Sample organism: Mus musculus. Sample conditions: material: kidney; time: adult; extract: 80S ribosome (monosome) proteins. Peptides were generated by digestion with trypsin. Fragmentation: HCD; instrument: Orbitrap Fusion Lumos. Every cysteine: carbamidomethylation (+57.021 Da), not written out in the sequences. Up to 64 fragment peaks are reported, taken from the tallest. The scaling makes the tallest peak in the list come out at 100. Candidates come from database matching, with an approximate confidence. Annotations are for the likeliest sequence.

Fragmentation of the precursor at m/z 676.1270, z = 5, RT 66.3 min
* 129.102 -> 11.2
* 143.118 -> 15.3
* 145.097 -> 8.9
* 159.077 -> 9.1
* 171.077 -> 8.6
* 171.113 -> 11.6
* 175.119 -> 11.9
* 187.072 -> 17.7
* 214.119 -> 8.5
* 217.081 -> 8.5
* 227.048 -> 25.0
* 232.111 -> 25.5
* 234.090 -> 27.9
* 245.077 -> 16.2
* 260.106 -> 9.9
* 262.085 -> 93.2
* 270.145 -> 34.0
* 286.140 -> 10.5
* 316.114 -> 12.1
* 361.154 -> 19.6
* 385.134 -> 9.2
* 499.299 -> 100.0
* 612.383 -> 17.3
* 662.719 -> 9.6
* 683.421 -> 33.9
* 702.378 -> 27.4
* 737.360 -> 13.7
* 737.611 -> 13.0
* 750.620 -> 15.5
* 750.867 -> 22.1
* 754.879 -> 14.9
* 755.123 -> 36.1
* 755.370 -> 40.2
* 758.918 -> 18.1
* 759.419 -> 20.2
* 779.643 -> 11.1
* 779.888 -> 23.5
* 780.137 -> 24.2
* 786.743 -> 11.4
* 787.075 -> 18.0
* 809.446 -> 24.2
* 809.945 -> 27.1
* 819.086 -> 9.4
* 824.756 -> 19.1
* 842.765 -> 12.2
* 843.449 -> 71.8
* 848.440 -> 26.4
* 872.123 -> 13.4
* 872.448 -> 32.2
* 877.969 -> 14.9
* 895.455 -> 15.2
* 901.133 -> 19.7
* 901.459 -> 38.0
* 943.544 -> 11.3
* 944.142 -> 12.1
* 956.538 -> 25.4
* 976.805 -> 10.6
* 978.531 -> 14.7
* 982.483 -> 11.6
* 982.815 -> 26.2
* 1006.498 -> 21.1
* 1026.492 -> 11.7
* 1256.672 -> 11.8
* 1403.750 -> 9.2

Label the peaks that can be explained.
175.119 -> y1 | 499.299 -> y4 | 612.383 -> y5 | 683.421 -> y6 | 843.449 -> y7 | 956.538 -> y8 | 1256.672 -> y11 | 1403.750 -> y12 | 702.378 -> y12²⁺ | 758.918 -> y13²⁺ | 809.446 -> y14²⁺ | 877.969 -> y15²⁺ | 786.743 -> y20³⁺ | 824.756 -> y21³⁺ | 848.440 -> y22³⁺ | 872.123 -> y23³⁺ | 901.133 -> y24³⁺ | 944.142 -> y25³⁺ | 982.483 -> y26³⁺ | 262.085 -> b2 | 361.154 -> b3 | 234.090 -> a2 | 143.118 -> internal-VA-CO | 159.077 -> internal-SA | 171.113 -> internal-VA | 187.072 -> internal-AD | 217.081 -> internal-ES | 232.111 -> internal-CV-CO | 245.077 -> internal-DE | 260.106 -> internal-CV | 286.140 -> internal-VAD | 316.114 -> internal-ADE | 759.419 -> y13²⁺ isotope | 787.075 -> y20³⁺ isotope | 809.945 -> y14²⁺ isotope | 901.459 -> y24³⁺ isotope | 982.815 -> y26³⁺ isotope

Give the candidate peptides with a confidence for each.
TCVADESAANCDKSLHTLFGDKLCAIPNLR [confident, 99%]

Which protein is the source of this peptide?
Albumin (Alb, P07724), residues 76 to 105.